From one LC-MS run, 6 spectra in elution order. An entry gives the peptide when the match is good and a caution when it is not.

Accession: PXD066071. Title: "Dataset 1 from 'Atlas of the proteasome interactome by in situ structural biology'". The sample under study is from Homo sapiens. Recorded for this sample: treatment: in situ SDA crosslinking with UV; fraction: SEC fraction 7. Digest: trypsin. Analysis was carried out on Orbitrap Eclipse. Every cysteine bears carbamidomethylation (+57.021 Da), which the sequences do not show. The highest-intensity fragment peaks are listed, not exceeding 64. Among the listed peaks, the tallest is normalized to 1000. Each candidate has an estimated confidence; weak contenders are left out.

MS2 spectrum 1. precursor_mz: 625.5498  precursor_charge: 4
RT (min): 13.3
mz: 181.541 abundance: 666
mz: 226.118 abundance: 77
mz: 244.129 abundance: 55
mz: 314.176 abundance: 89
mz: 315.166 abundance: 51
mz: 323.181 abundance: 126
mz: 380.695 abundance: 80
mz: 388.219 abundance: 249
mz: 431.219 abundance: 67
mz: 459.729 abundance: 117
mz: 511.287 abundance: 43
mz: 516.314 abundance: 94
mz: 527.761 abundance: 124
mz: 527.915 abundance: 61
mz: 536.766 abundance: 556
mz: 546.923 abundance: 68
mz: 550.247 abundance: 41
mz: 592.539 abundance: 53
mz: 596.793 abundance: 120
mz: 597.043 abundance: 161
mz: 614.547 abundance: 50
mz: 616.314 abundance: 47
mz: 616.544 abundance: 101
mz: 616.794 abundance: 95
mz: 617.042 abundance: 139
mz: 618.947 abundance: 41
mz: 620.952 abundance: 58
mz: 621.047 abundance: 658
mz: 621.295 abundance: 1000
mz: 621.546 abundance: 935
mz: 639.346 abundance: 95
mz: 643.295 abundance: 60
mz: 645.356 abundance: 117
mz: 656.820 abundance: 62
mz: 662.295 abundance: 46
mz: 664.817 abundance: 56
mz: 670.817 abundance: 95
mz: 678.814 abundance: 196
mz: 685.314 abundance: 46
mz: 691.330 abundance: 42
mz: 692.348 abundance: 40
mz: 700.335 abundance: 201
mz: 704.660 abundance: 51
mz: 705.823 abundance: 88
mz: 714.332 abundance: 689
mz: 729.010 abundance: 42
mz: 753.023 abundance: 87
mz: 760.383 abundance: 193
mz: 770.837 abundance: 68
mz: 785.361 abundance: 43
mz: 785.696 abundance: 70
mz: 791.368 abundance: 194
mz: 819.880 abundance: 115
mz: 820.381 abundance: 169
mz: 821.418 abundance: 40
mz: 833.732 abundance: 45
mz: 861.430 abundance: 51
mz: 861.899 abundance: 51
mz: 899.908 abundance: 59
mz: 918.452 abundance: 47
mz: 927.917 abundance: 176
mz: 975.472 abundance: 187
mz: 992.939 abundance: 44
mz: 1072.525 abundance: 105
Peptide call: not identified

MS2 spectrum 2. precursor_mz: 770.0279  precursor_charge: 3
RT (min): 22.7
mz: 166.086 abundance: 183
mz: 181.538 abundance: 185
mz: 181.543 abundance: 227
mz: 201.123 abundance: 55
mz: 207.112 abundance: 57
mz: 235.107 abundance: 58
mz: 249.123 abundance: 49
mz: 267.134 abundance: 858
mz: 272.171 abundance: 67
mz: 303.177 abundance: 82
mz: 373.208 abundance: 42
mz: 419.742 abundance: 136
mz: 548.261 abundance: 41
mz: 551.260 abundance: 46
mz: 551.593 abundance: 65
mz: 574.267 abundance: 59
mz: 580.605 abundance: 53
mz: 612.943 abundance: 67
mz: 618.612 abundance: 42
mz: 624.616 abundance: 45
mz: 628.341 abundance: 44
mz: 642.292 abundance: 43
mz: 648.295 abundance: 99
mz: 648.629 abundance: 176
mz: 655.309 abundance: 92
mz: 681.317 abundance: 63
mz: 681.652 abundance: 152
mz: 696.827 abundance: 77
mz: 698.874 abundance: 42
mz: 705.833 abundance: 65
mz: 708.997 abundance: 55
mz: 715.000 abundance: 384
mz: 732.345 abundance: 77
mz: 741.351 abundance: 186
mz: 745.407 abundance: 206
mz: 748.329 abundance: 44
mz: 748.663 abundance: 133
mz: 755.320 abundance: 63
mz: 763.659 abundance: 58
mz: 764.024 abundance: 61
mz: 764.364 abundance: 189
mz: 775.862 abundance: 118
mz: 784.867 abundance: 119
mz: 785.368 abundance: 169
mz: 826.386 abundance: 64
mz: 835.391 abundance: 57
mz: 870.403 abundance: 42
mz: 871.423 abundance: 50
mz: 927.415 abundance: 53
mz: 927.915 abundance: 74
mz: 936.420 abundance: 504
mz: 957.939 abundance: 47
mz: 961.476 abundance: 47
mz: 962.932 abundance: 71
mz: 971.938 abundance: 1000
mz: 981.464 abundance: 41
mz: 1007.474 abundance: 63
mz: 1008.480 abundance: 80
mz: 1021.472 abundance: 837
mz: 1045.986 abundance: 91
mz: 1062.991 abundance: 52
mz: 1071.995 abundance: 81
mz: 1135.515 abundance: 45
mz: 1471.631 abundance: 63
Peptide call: SRQELEQHSVDTASTSDAVTF (prob. 0.99)
PTMs: none
Formula: C95H150N28O39
Share of listed intensity explained: 60%
Backbone bonds with an ion: 12 of 20
Peptide ends: one end was not made by the enzyme
Fragment annotation: 166.086 y1 | 267.134 y2 | 871.423 b7 | 1008.480 b8 | 548.261 b9++ | 655.309 b11++ | 705.833 b12++ | 741.351 b13++ | 784.867 b14++ | 835.391 b15++ | 936.420 b17++ | 971.938 b18++ | 1021.472 b19++ | 1071.995 b20++ | 249.123 y2-H2O | 696.827 b12-H2O++ | 732.345 b13-H2O++ | 775.862 b14-H2O++ | 826.386 b15-H2O++ | 927.415 b17-H2O++ | 927.915 b17-NH3++ | 962.932 b18-H2O++ | 1062.991 b20-H2O++ | 764.024 prec-H2O+++ | 201.123 int VT | 785.368 b14++ M+1

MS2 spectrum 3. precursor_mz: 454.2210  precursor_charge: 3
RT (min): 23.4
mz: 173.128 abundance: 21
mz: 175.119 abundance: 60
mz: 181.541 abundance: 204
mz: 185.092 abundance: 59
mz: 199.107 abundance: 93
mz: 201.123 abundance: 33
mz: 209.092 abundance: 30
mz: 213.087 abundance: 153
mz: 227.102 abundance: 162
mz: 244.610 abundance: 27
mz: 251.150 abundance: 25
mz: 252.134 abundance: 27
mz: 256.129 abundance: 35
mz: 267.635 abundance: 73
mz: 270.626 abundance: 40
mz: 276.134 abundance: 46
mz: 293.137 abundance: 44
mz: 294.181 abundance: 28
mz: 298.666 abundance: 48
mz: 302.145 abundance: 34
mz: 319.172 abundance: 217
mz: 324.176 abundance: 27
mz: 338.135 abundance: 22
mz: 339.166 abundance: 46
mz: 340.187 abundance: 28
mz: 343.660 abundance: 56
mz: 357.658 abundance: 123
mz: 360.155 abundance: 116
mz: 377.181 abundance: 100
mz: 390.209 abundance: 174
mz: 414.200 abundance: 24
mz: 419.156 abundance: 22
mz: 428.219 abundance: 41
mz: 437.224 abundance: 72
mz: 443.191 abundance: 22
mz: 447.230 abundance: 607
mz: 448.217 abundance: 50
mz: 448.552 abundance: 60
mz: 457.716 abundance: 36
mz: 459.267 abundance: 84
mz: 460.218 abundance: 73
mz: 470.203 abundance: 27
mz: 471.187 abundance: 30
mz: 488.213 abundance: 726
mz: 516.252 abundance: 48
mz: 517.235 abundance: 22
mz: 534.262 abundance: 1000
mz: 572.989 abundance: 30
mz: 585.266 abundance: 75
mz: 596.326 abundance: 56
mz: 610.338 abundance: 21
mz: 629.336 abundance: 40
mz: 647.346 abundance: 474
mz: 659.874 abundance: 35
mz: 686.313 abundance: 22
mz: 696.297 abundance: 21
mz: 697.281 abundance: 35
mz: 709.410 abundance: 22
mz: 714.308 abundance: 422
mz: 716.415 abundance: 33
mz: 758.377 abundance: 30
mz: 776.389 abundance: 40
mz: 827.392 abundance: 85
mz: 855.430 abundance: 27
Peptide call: PDFQPELSGAGSR (prob. 0.99)
PTMs: none
Formula: C58H89N17O21
Share of listed intensity explained: 82%
Backbone bonds with an ion: 10 of 12
Peptide ends: one end was not made by the enzyme
Fragment annotation: 175.119 y1 | 319.172 y3 | 390.209 y4 | 447.230 y5 | 534.262 y6 | 267.635 y6++ | 647.346 y7 | 324.176 y7++ | 776.389 y8 | 437.224 y9++ | 213.087 b2 | 360.155 b3 | 488.213 b4 | 585.266 b5 | 714.308 b6 | 827.392 b7 | 302.145 y3-NH3 | 516.252 y6-H2O | 517.235 y6-NH3 | 629.336 y7-H2O | 758.377 y8-H2O | 855.430 y9-H2O | 428.219 y9-H2O++ | 470.203 b4-H2O | 471.187 b4-NH3 | 696.297 b6-H2O | 697.281 b6-NH3 | 185.092 a2 | 460.218 a4 | 686.313 a6 | 448.217 prec-H2O+++ | 173.128 int LS-CO | 199.107 int PE-CO | 201.123 int LS | 209.092 int PE-H2O | 227.102 int PE | 276.134 int FQ | 340.187 int PEL | 448.552 prec-H2O+++ M+1

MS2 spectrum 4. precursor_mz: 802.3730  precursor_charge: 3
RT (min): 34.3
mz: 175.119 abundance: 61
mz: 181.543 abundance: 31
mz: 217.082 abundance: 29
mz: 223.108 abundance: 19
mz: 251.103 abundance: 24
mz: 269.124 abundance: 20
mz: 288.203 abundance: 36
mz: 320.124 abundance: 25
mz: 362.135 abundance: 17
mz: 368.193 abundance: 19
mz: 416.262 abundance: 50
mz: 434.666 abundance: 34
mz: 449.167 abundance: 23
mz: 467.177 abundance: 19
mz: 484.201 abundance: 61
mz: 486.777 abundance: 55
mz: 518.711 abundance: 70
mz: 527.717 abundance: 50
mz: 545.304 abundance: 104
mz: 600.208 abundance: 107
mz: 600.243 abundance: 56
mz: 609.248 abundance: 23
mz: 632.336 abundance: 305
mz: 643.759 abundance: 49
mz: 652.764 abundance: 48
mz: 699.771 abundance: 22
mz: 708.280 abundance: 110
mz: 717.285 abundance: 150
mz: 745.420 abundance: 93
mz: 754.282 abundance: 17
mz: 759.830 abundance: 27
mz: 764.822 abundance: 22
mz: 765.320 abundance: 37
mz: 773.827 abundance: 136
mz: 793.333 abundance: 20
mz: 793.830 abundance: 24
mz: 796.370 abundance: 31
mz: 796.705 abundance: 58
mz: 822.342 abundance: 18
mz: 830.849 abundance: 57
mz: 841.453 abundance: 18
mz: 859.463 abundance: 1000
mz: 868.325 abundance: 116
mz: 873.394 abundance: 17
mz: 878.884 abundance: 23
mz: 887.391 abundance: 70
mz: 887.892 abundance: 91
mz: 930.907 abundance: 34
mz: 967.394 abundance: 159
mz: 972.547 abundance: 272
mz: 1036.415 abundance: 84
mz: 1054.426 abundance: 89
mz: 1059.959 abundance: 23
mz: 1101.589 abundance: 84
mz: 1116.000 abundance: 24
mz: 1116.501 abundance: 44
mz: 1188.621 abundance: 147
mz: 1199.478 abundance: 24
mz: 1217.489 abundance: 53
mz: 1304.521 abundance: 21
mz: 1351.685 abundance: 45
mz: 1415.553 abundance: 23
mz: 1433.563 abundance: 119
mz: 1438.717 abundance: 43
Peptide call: MSHEDPGNVSYSEIGGLSEQIR (prob. 0.99)
PTMs: none
Formula: C100H157N29O38S
Share of listed intensity explained: 96%
Backbone bonds with an ion: 15 of 21
Peptide ends: one end was not made by the enzyme
Fragment annotation: 175.119 y1 | 288.203 y2 | 416.262 y3 | 545.304 y4 | 632.336 y5 | 745.420 y6 | 859.463 y8 | 972.547 y9 | 486.777 y9++ | 1101.589 y10 | 1188.621 y11 | 1351.685 y12 | 1438.717 y13 | 600.208 b5 | 754.282 b7 | 868.325 b8 | 434.666 b8++ | 967.394 b9 | 484.201 b9++ | 1054.426 b10 | 527.717 b10++ | 1217.489 b11 | 609.248 b11++ | 1304.521 b12 | 652.764 b12++ | 1433.563 b13 | 717.285 b13++ | 773.827 b14++ | 830.849 b16++ | 887.391 b17++ | 930.907 b18++ | 1116.000 b21++ | 841.453 y8-H2O | 1036.415 b10-H2O | 518.711 b10-H2O++ | 1199.478 b11-H2O | 600.243 b11-H2O++ | 643.759 b12-H2O++ | 1415.553 b13-H2O | 708.280 b13-H2O++ | 764.822 b14-H2O++ | 765.320 b14-NH3++ | 793.333 b15-H2O++ | 793.830 b15-NH3++ | 822.342 b16-NH3++ | 878.884 b17-NH3++ | 796.370 prec-H2O+++ | 796.705 prec-NH3+++ | 217.082 int SE | 223.108 int SY-CO | 251.103 int SY | 269.124 int PGN | 368.193 int PGNV | 467.177 int SYSE | 887.892 b17++ M+1 | 1116.501 b21++ M+1

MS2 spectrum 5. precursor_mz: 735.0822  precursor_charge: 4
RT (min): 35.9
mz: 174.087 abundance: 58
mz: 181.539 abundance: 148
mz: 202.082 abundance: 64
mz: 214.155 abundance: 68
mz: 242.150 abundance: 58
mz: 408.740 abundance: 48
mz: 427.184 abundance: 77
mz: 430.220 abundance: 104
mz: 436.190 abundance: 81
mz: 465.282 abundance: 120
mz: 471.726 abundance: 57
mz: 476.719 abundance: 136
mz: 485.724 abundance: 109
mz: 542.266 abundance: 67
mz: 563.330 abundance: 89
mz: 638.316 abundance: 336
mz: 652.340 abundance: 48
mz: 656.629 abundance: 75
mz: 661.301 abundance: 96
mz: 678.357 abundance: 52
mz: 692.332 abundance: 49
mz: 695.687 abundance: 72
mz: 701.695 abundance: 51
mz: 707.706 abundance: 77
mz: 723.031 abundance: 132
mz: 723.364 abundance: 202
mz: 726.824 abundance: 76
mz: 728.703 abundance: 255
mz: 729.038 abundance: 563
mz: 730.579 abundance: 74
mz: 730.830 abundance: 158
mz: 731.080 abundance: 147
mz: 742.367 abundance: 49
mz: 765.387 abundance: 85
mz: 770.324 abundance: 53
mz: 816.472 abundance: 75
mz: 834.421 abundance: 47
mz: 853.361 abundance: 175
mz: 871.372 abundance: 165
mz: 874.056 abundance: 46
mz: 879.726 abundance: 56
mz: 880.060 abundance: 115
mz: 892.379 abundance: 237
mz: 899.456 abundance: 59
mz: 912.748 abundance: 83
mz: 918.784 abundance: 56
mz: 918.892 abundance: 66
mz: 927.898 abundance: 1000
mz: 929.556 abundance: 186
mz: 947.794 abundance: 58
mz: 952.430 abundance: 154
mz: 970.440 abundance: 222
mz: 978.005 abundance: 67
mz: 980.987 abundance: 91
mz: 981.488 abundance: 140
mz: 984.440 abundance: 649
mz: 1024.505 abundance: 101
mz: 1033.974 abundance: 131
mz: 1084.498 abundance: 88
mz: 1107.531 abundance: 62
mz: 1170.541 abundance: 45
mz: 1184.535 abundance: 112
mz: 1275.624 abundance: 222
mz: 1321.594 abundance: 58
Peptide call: NSVCHTATVIAN[Ammonia-loss]SFMHCGTTSDQFLR (prob. 0.70)
Fragment annotation: 563.330 y4 | 678.357 y5 | 765.387 y6 | 1024.505 y9 | 1184.535 y10 | 1321.594 y11 | 661.301 y11++ | 726.824 y12++ | 892.379 y15++ | 927.898 y16++ | 984.440 y17++ | 656.629 y17+++ | 1033.974 y18++ | 1084.498 y19++ | 1170.541 y21++ | 879.726 y23+++ | 912.748 y24+++ | 202.082 b2 | 770.324 b7 | 871.372 b8 | 436.190 b8++ | 970.440 b9 | 485.724 b9++ | 542.266 b10++ | 918.892 y16-H2O++ | 853.361 b8-H2O | 427.184 b8-H2O++ | 952.430 b9-H2O | 476.719 b9-H2O++ | 174.087 a2 | 730.579 prec-H2O++++ | 730.830 prec-NH3++++ | 731.080 prec-NH3++++ M+1 | 880.060 y23+++ M+1

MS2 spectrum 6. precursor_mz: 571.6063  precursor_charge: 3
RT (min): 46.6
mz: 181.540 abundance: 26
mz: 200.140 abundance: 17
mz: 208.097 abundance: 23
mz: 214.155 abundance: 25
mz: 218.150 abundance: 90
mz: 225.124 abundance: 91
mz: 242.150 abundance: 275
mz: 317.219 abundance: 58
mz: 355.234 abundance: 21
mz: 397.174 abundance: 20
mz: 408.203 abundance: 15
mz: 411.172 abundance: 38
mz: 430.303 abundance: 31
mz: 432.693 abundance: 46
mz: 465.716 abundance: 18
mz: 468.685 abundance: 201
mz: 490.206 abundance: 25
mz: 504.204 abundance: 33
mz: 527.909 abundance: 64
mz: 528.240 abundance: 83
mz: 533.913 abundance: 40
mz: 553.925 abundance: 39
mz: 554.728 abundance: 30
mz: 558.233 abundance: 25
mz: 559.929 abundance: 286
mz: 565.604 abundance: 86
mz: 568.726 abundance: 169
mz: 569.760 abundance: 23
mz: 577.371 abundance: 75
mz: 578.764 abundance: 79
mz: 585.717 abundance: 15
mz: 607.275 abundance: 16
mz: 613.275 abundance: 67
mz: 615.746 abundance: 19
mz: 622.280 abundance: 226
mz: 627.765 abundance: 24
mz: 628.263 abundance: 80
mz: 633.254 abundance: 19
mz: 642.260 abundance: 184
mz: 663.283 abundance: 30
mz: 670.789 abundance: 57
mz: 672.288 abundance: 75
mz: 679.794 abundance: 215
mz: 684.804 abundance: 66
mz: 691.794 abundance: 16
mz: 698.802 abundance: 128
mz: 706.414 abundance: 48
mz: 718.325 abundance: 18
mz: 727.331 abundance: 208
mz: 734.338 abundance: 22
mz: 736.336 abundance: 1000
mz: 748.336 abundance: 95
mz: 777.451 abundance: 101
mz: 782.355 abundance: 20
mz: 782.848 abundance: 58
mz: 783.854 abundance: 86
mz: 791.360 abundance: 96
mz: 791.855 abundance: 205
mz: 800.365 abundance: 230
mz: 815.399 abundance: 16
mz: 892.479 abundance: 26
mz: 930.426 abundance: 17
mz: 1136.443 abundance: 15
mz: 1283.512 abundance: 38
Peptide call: unknown